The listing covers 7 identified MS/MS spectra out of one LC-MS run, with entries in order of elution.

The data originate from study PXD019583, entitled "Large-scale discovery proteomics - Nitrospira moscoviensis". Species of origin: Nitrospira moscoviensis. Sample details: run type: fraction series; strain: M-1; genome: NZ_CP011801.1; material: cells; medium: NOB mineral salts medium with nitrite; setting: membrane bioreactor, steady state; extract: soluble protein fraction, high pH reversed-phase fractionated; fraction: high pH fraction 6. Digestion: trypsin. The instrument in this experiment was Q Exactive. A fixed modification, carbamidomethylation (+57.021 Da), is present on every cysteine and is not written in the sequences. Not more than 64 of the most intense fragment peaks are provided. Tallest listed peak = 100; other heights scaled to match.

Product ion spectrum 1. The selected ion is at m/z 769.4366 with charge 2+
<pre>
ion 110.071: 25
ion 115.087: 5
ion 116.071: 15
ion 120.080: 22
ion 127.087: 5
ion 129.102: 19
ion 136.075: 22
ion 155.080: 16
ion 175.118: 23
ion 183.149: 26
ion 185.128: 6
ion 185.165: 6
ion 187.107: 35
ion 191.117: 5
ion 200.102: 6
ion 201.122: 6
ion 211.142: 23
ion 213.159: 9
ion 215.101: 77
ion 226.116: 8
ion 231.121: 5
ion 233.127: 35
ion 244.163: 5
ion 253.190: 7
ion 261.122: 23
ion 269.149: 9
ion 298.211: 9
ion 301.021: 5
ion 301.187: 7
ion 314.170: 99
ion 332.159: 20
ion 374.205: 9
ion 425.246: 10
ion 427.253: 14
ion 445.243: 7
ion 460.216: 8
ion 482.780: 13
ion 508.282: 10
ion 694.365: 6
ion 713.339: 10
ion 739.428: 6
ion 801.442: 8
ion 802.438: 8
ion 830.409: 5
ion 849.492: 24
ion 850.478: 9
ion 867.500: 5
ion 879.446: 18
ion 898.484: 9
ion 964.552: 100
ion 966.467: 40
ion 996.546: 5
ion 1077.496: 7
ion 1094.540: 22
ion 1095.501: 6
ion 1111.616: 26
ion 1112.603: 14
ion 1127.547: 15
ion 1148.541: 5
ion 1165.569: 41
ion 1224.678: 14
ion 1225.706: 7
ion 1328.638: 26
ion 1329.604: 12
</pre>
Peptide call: DVVLFPQLRPEKP - 99%
Share of listed intensity explained: 43%
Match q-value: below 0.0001
Protein match: Lysine--tRNA ligase (lysU, A0A0K2GCL3)
Peak identities:
<pre>
ion 110.071: 25 ?
ion 115.087: 5 ?
ion 116.071: 15 y(1)
ion 120.080: 22 imm. F
ion 127.087: 5 ?
ion 129.102: 19 ?
ion 136.075: 22 ?
ion 155.080: 16 ?
ion 175.118: 23 ?
ion 183.149: 26 ?
ion 185.128: 6 ?
ion 185.165: 6 int VL-CO
ion 187.107: 35 a(2)
ion 191.117: 5 ?
ion 200.102: 6 ?
ion 201.122: 6 ?
ion 211.142: 23 ?
ion 213.159: 9 int VL
ion 215.101: 77 b(2)
ion 226.116: 8 int PQ
ion 231.121: 5 ?
ion 233.127: 35 ?
ion 244.163: 5 y(2)
ion 253.190: 7 ?
ion 261.122: 23 ?
ion 269.149: 9 ?
ion 298.211: 9 ?
ion 301.021: 5 ?
ion 301.187: 7 ?
ion 314.170: 99 b(3)
ion 332.159: 20 ?
ion 374.205: 9 ?
ion 425.246: 10 y(7)-H2O^2
ion 427.253: 14 b(4)
ion 445.243: 7 ?
ion 460.216: 8 ?
ion 482.780: 13 y(8)^2
ion 508.282: 10 ?
ion 694.365: 6 ?
ion 713.339: 10 ?
ion 739.428: 6 ?
ion 801.442: 8 ?
ion 802.438: 8 ?
ion 830.409: 5 ?
ion 849.492: 24 y(7)-H2O
ion 850.478: 9 y(7)-NH3
ion 867.500: 5 y(7)
ion 879.446: 18 ?
ion 898.484: 9 ?
ion 964.552: 100 y(8)
ion 966.467: 40 ?
ion 996.546: 5 ?
ion 1077.496: 7 ?
ion 1094.540: 22 ?
ion 1095.501: 6 ?
ion 1111.616: 26 y(9)
ion 1112.603: 14 ?
ion 1127.547: 15 ?
ion 1148.541: 5 ?
ion 1165.569: 41 ?
ion 1224.678: 14 ?
ion 1225.706: 7 ?
ion 1328.638: 26 ?
ion 1329.604: 12 ?
</pre>
Apparently also in the isolation window: LPYAQSGQWGYLR, 2+, precursor 769.89. Ions: 175.12 is y(1); 211.14 is b(2); 374.21 is b(3); 445.24 is b(4); 508.28 is y(4); 694.37 is y(5); 879.45 is y(7); 1165.57 is y(10); 1328.64 is y(11)

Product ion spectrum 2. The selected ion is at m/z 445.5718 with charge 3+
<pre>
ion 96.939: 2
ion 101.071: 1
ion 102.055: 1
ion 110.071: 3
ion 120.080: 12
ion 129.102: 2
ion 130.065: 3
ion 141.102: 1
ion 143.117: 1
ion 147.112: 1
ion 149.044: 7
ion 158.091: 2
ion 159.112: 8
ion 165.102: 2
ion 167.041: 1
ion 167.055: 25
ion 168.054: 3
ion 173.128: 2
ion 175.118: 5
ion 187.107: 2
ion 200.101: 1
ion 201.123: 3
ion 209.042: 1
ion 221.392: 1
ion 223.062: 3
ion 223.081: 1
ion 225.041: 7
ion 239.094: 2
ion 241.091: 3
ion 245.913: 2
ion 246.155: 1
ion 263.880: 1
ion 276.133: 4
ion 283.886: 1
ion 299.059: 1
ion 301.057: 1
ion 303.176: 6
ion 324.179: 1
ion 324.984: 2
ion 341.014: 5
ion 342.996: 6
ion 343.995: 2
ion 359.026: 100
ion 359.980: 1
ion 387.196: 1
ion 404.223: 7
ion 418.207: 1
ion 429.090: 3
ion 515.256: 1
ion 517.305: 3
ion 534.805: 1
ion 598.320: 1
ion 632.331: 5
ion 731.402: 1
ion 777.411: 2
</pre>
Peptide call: SVFQAAVDLTGAR - 99%
Share of listed intensity explained: 21%
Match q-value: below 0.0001
Protein match: Pentapeptide repeat-containing protein (NITMOv2_1338, A0A0K2G9W8)
Peak identities:
<pre>
ion 96.939: 2 ?
ion 101.071: 1 imm. Q
ion 102.055: 1 ?
ion 110.071: 3 ?
ion 120.080: 12 imm. F
ion 129.102: 2 ?
ion 130.065: 3 ?
ion 141.102: 1 ?
ion 143.117: 1 ?
ion 147.112: 1 ?
ion 149.044: 7 ?
ion 158.091: 2 y(1)-NH3
ion 159.112: 8 a(2)
ion 165.102: 2 ?
ion 167.041: 1 ?
ion 167.055: 25 ?
ion 168.054: 3 ?
ion 173.128: 2 ?
ion 175.118: 5 y(1)
ion 187.107: 2 b(2)
ion 200.101: 1 ?
ion 201.123: 3 ?
ion 209.042: 1 ?
ion 221.392: 1 ?
ion 223.062: 3 ?
ion 223.081: 1 ?
ion 225.041: 7 ?
ion 239.094: 2 ?
ion 241.091: 3 ?
ion 245.913: 2 ?
ion 246.155: 1 y(2)
ion 263.880: 1 ?
ion 276.133: 4 ?
ion 283.886: 1 ?
ion 299.059: 1 ?
ion 301.057: 1 ?
ion 303.176: 6 y(3)
ion 324.179: 1 ?
ion 324.984: 2 ?
ion 341.014: 5 ?
ion 342.996: 6 ?
ion 343.995: 2 ?
ion 359.026: 100 ?
ion 359.980: 1 ?
ion 387.196: 1 y(4)-NH3
ion 404.223: 7 y(4)
ion 418.207: 1 int FQAA
ion 429.090: 3 ?
ion 515.256: 1 b(5)-H2O
ion 517.305: 3 y(5)
ion 534.805: 1 ?
ion 598.320: 1 ?
ion 632.331: 5 y(6)
ion 731.402: 1 y(7)
ion 777.411: 2 ?
</pre>

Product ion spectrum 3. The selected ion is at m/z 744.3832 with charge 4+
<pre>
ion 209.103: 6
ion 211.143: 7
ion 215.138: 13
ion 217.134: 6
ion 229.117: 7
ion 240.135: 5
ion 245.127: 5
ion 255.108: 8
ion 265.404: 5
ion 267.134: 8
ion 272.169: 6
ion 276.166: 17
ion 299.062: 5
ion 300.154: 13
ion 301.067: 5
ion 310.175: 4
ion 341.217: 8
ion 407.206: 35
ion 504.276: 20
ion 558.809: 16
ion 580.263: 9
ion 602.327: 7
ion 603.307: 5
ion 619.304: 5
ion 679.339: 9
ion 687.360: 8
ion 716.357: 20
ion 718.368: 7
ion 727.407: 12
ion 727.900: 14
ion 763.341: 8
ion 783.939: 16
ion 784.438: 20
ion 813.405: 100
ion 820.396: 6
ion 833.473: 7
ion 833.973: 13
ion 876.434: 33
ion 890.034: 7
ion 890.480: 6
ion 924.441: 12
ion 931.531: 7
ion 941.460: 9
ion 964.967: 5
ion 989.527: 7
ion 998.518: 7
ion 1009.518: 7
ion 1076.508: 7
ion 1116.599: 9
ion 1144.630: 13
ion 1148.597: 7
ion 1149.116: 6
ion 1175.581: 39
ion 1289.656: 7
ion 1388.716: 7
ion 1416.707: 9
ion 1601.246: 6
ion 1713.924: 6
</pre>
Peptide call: HALEEVGDETDIVLIHDAVRPFLTER - 90%
Share of listed intensity explained: 13%
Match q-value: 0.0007
Protein match: 2-C-methyl-D-erythritol 4-phosphate cytidylyltransferase (ispD, A0A0K2GGX3)
Peak identities:
<pre>
ion 209.103: 6 b(2)
ion 211.143: 7 ?
ion 215.138: 13 ?
ion 217.134: 6 ?
ion 229.117: 7 ?
ion 240.135: 5 ?
ion 245.127: 5 ?
ion 255.108: 8 ?
ion 265.404: 5 ?
ion 267.134: 8 ?
ion 272.169: 6 ?
ion 276.166: 17 ?
ion 299.062: 5 ?
ion 300.154: 13 ?
ion 301.067: 5 ?
ion 310.175: 4 ?
ion 341.217: 8 ?
ion 407.206: 35 ?
ion 504.276: 20 ?
ion 558.809: 16 ?
ion 580.263: 9 ?
ion 602.327: 7 y(10)^2
ion 603.307: 5 ?
ion 619.304: 5 ?
ion 679.339: 9 b(6)
ion 687.360: 8 ?
ion 716.357: 20 ?
ion 718.368: 7 ?
ion 727.407: 12 ?
ion 727.900: 14 ?
ion 763.341: 8 ?
ion 783.939: 16 y(13)^2
ion 784.438: 20 y(13)^2 isotope
ion 813.405: 100 ?
ion 820.396: 6 ?
ion 833.473: 7 y(14)^2
ion 833.973: 13 y(14)^2 isotope
ion 876.434: 33 ?
ion 890.034: 7 ?
ion 890.480: 6 ?
ion 924.441: 12 ?
ion 931.531: 7 ?
ion 941.460: 9 ?
ion 964.967: 5 ?
ion 989.527: 7 ?
ion 998.518: 7 ?
ion 1009.518: 7 ?
ion 1076.508: 7 ?
ion 1116.599: 9 ?
ion 1144.630: 13 ?
ion 1148.597: 7 y(20)^2
ion 1149.116: 6 ?
ion 1175.581: 39 ?
ion 1289.656: 7 ?
ion 1388.716: 7 ?
ion 1416.707: 9 ?
ion 1601.246: 6 ?
ion 1713.924: 6 ?
</pre>

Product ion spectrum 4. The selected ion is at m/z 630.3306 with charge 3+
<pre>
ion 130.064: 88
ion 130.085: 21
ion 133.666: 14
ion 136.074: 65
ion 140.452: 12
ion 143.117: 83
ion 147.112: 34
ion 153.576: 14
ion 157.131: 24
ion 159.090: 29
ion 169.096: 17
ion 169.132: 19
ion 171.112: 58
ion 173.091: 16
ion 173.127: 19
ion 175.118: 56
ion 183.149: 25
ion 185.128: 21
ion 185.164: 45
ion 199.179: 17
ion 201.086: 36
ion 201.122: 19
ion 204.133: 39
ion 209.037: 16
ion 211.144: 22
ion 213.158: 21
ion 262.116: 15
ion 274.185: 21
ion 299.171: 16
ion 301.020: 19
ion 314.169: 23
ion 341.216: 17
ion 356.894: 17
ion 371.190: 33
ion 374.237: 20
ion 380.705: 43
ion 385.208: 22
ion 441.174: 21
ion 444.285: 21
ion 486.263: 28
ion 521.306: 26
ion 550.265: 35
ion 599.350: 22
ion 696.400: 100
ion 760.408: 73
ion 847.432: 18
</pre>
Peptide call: AVEALVGLFNDPIM[Oxidation]EVR - 90%
Share of listed intensity explained: 42%
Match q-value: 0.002
Protein match: HEAT repeat domain-containing protein (NITMOv2_4500, A0A0K2GJ22)
Peak identities:
<pre>
ion 130.064: 88 ?
ion 130.085: 21 ?
ion 133.666: 14 ?
ion 136.074: 65 ?
ion 140.452: 12 ?
ion 143.117: 83 a(2)
ion 147.112: 34 ?
ion 153.576: 14 ?
ion 157.131: 24 ?
ion 159.090: 29 ?
ion 169.096: 17 ?
ion 169.132: 19 ?
ion 171.112: 58 b(2)
ion 173.091: 16 ?
ion 173.127: 19 ?
ion 175.118: 56 y(1)
ion 183.149: 25 ?
ion 185.128: 21 ?
ion 185.164: 45 ?
ion 199.179: 17 ?
ion 201.086: 36 ?
ion 201.122: 19 ?
ion 204.133: 39 ?
ion 209.037: 16 ?
ion 211.144: 22 ?
ion 213.158: 21 ?
ion 262.116: 15 ?
ion 274.185: 21 y(2)
ion 299.171: 16 ?
ion 301.020: 19 ?
ion 314.169: 23 int EAL
ion 341.216: 17 int ALVG
ion 356.894: 17 ?
ion 371.190: 33 b(4)
ion 374.237: 20 ?
ion 380.705: 43 y(6)^2
ion 385.208: 22 ?
ion 441.174: 21 ?
ion 444.285: 21 ?
ion 486.263: 28 y(4)-CH4SO
ion 521.306: 26 ?
ion 550.265: 35 y(4)
ion 599.350: 22 y(5)-CH4SO
ion 696.400: 100 y(6)-CH4SO
ion 760.408: 73 y(6)
ion 847.432: 18 ?
</pre>

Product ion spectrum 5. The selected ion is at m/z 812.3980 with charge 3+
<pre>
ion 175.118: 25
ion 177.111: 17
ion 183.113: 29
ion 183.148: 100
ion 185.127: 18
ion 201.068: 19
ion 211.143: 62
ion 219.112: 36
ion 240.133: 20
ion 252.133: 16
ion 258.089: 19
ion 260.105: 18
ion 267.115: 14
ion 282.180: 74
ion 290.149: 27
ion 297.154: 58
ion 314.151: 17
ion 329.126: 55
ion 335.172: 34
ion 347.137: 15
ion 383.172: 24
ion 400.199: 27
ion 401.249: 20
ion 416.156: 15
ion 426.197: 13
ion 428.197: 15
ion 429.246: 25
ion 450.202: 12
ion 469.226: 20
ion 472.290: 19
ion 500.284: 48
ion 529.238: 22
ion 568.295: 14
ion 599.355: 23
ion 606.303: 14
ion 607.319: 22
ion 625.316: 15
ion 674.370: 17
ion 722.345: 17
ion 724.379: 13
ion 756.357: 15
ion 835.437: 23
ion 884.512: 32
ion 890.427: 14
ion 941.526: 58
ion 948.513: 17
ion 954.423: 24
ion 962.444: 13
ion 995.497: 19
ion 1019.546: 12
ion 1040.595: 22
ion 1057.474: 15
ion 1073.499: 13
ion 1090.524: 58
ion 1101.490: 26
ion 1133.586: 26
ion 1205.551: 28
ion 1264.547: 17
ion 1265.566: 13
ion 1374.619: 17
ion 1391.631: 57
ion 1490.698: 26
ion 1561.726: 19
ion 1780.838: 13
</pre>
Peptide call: YDHLPEQAFYMVGPIEEVVAK - 90%
Share of listed intensity explained: 15%
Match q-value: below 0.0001
Protein match: ATP synthase subunit beta (atpD, A0A0K2G7Z8)
Peak identities:
<pre>
ion 175.118: 25 ?
ion 177.111: 17 ?
ion 183.113: 29 ?
ion 183.148: 100 ?
ion 185.127: 18 ?
ion 201.068: 19 ?
ion 211.143: 62 ?
ion 219.112: 36 ?
ion 240.133: 20 ?
ion 252.133: 16 ?
ion 258.089: 19 ?
ion 260.105: 18 ?
ion 267.115: 14 ?
ion 282.180: 74 ?
ion 290.149: 27 ?
ion 297.154: 58 ?
ion 314.151: 17 ?
ion 329.126: 55 ?
ion 335.172: 34 ?
ion 347.137: 15 ?
ion 383.172: 24 ?
ion 400.199: 27 ?
ion 401.249: 20 ?
ion 416.156: 15 b(3)
ion 426.197: 13 ?
ion 428.197: 15 ?
ion 429.246: 25 ?
ion 450.202: 12 ?
ion 469.226: 20 ?
ion 472.290: 19 ?
ion 500.284: 48 ?
ion 529.238: 22 b(4)
ion 568.295: 14 ?
ion 599.355: 23 ?
ion 606.303: 14 ?
ion 607.319: 22 ?
ion 625.316: 15 ?
ion 674.370: 17 y(6)
ion 722.345: 17 ?
ion 724.379: 13 ?
ion 756.357: 15 ?
ion 835.437: 23 ?
ion 884.512: 32 y(8)
ion 890.427: 14 ?
ion 941.526: 58 y(9)
ion 948.513: 17 ?
ion 954.423: 24 b(8)
ion 962.444: 13 ?
ion 995.497: 19 ?
ion 1019.546: 12 ?
ion 1040.595: 22 y(10)
ion 1057.474: 15 ?
ion 1073.499: 13 a(9)
ion 1090.524: 58 ?
ion 1101.490: 26 b(9)
ion 1133.586: 26 ?
ion 1205.551: 28 ?
ion 1264.547: 17 b(10)
ion 1265.566: 13 ?
ion 1374.619: 17 ?
ion 1391.631: 57 ?
ion 1490.698: 26 ?
ion 1561.726: 19 ?
ion 1780.838: 13 ?
</pre>

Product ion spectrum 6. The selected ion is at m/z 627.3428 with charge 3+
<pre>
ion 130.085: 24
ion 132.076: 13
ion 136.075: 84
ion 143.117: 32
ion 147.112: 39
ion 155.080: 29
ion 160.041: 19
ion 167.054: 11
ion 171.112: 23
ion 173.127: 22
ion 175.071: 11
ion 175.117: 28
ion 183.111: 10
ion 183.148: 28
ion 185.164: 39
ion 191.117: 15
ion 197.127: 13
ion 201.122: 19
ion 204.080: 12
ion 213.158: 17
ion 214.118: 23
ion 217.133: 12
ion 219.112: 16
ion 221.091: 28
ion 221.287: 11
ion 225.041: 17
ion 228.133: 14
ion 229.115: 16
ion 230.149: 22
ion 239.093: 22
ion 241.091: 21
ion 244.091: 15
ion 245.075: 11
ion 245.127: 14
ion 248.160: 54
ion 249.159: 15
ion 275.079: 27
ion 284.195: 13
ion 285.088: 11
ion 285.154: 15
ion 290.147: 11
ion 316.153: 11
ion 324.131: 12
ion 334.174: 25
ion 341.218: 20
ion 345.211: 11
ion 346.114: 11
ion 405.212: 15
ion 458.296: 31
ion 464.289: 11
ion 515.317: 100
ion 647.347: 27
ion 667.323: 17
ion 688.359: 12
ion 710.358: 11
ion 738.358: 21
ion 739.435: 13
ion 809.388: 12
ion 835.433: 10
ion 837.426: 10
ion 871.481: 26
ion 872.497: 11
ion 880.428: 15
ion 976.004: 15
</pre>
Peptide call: YGLVAFASSLDQIGPITK - 90%
Share of listed intensity explained: 38%
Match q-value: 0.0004
Protein match: Glutamyl-tRNA(Gln) amidotransferase subunit A (gatA, A0A0K2GG32)
Peak identities:
<pre>
ion 130.085: 24 y(1)-NH3
ion 132.076: 13 ?
ion 136.075: 84 imm. Y
ion 143.117: 32 ?
ion 147.112: 39 y(1)
ion 155.080: 29 ?
ion 160.041: 19 ?
ion 167.054: 11 ?
ion 171.112: 23 ?
ion 173.127: 22 ?
ion 175.071: 11 ?
ion 175.117: 28 ?
ion 183.111: 10 ?
ion 183.148: 28 ?
ion 185.164: 39 ?
ion 191.117: 15 ?
ion 197.127: 13 ?
ion 201.122: 19 ?
ion 204.080: 12 ?
ion 213.158: 17 ?
ion 214.118: 23 ?
ion 217.133: 12 ?
ion 219.112: 16 ?
ion 221.091: 28 b(2)
ion 221.287: 11 ?
ion 225.041: 17 ?
ion 228.133: 14 ?
ion 229.115: 16 ?
ion 230.149: 22 y(2)-H2O
ion 239.093: 22 ?
ion 241.091: 21 ?
ion 244.091: 15 ?
ion 245.075: 11 ?
ion 245.127: 14 ?
ion 248.160: 54 y(2)
ion 249.159: 15 y(5)-H2O^2
ion 275.079: 27 ?
ion 284.195: 13 int LVA
ion 285.088: 11 ?
ion 285.154: 15 ?
ion 290.147: 11 int AFA
ion 316.153: 11 ?
ion 324.131: 12 ?
ion 334.174: 25 b(3)
ion 341.218: 20 int GLVA
ion 345.211: 11 ?
ion 346.114: 11 ?
ion 405.212: 15 ?
ion 458.296: 31 y(4)
ion 464.289: 11 ?
ion 515.317: 100 y(5)
ion 647.347: 27 ?
ion 667.323: 17 ?
ion 688.359: 12 ?
ion 710.358: 11 ?
ion 738.358: 21 ?
ion 739.435: 13 y(7)-NH3
ion 809.388: 12 ?
ion 835.433: 10 ?
ion 837.426: 10 ?
ion 871.481: 26 y(8)
ion 872.497: 11 ?
ion 880.428: 15 ?
ion 976.004: 15 ?
</pre>

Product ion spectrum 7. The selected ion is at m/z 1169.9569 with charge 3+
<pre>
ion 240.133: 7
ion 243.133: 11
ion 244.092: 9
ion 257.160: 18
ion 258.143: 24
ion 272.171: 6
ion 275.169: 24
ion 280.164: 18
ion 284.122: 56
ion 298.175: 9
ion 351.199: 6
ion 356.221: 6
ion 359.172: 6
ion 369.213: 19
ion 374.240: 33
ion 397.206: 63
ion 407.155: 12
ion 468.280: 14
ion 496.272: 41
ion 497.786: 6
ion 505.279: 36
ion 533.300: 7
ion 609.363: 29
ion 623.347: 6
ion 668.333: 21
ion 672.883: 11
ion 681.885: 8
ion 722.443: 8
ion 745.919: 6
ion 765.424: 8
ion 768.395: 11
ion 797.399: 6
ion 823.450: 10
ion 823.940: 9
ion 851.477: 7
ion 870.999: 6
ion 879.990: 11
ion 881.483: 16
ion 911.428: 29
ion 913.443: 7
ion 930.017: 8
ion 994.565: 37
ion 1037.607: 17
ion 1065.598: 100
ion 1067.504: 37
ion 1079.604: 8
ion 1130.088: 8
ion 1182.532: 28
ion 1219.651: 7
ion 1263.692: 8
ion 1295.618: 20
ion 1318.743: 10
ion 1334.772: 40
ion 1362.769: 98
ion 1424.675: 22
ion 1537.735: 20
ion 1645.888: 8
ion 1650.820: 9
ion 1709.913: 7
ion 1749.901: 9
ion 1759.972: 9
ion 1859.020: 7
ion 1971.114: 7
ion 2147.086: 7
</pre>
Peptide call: ATRGPGEVLLAPTVPGEIVIIELDGVNEYMVQK - 99%
Share of listed intensity explained: 85%
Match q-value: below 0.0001
Protein match: TIGR00266 family protein (NITMOv2_4561, A0A0K2GJ25)
Peak identities:
<pre>
ion 240.133: 7 ?
ion 243.133: 11 int EI
ion 244.092: 9 int NE
ion 257.160: 18 y(2)-H2O
ion 258.143: 24 y(2)-NH3
ion 272.171: 6 ?
ion 275.169: 24 y(2)
ion 280.164: 18 int PTV-H2O
ion 284.122: 56 int PGE
ion 298.175: 9 int PTV
ion 351.199: 6 ?
ion 356.221: 6 ?
ion 359.172: 6 int MVQ
ion 369.213: 19 int APTV
ion 374.240: 33 y(3)
ion 397.206: 63 int PGEI
ion 407.155: 12 int NEY
ion 468.280: 14 ?
ion 496.272: 41 int PGEVL
ion 497.786: 6 b(10)^2
ion 505.279: 36 y(4)
ion 533.300: 7 b(11)^2
ion 609.363: 29 ?
ion 623.347: 6 b(13)-H2O^2
ion 668.333: 21 y(5)
ion 672.883: 11 b(14)-H2O^2
ion 681.885: 8 b(14)^2
ion 722.443: 8 ?
ion 745.919: 6 ?
ion 765.424: 8 ?
ion 768.395: 11 b(8)
ion 797.399: 6 y(6)
ion 823.450: 10 b(17)^2
ion 823.940: 9 ?
ion 851.477: 7 ?
ion 870.999: 6 b(18)-H2O^2
ion 879.990: 11 b(18)^2
ion 881.483: 16 b(9)
ion 911.428: 29 y(7)
ion 913.443: 7 ?
ion 930.017: 8 ?
ion 994.565: 37 b(10)
ion 1037.607: 17 a(11)
ion 1065.598: 100 b(11)
ion 1067.504: 37 y(9)
ion 1079.604: 8 ?
ion 1130.088: 8 ?
ion 1182.532: 28 y(10)
ion 1219.651: 7 ?
ion 1263.692: 8 b(13)
ion 1295.618: 20 y(11)
ion 1318.743: 10 ?
ion 1334.772: 40 a(14)
ion 1362.769: 98 b(14)
ion 1424.675: 22 y(12)
ion 1537.735: 20 y(13)
ion 1645.888: 8 b(17)
ion 1650.820: 9 y(14)
ion 1709.913: 7 y(32)-H2O^2
ion 1749.901: 9 y(15)
ion 1759.972: 9 ?
ion 1859.020: 7 ?
ion 1971.114: 7 b(20)
ion 2147.086: 7 ?
</pre>